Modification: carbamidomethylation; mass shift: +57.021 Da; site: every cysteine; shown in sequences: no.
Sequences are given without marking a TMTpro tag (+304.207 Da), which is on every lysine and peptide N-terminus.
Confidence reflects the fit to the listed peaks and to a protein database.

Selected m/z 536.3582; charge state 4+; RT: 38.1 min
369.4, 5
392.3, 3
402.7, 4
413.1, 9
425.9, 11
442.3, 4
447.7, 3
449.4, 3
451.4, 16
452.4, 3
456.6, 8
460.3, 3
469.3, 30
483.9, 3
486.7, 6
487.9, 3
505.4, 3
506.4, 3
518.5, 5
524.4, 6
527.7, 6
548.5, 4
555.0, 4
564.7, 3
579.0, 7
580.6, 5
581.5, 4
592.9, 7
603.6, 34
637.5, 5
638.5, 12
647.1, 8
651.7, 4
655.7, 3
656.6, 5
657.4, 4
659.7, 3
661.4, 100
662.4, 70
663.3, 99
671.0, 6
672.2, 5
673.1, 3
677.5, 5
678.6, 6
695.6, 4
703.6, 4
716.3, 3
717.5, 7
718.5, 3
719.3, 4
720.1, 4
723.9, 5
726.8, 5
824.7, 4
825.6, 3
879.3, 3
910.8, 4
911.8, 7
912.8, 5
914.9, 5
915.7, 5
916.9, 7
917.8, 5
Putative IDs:
* KLSPPQKK (confidence 99%)
Mods: only the fixed ones
Molecular formula: C74[13C]28H176N16[15N]8O23
Precursor mass error: -0.3 ppm
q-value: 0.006
Protein match: Protein phosphatase 1 regulatory subunit 14C (PPP1R14C, Q8TAE6)
Protein positions: 156-163
Peak assignments: 425.9 -> b2(2+) or y6-18(3+) | 451.4 -> y1 | 452.4 -> y1 iso1 | 469.3 -> b3(2+) or y7(3+) | 603.6 -> y5(2+) | 647.1 -> y6(2+)

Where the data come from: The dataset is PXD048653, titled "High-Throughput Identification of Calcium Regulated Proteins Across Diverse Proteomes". The sample was taken from Homo sapiens. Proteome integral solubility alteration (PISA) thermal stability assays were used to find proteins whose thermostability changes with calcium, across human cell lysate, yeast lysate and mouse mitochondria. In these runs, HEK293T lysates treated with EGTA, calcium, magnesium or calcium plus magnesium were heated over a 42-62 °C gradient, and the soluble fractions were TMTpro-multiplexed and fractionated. Experimental condition: strain: HEK293T; material: cell lysate, soluble fraction after heating; treatment: thermal gradient 42-62 °C (PISA). Cleaved with trypsin. These are CID spectra acquired on Orbitrap Eclipse. MS2 resolution: low (0.5 m/z tolerance).